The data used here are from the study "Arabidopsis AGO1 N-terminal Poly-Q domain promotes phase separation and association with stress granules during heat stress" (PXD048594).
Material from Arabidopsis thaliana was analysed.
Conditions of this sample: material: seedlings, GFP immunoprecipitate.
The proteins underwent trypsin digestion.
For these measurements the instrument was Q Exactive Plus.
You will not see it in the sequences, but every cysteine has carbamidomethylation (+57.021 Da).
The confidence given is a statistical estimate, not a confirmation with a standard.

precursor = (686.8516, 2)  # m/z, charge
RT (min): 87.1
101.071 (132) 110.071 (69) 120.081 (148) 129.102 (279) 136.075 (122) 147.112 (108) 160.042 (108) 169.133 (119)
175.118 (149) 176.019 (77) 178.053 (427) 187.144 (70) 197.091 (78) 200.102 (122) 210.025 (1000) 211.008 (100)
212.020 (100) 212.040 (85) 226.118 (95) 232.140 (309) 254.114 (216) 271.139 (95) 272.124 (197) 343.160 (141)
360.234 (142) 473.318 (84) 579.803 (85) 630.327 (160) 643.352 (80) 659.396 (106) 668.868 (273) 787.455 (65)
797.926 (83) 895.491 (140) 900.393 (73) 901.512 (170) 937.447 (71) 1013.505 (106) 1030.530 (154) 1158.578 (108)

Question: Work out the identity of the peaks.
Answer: 175.118: y1 | 232.140: y2 | 360.234: y3 | 473.318: y4 | 659.396: y5 | 787.455: y6 | 1030.530: y8 | 579.803: y10(2+) | 630.327: y11(2+) | 272.124: b3 | 343.160: b4 | 900.393: b8 | 1013.505: y8-17 | 197.091: b2-18 | 254.114: b3-18 | 101.071: immonium Q

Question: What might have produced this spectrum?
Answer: (ac)-ATGAENQWLKGR (99%)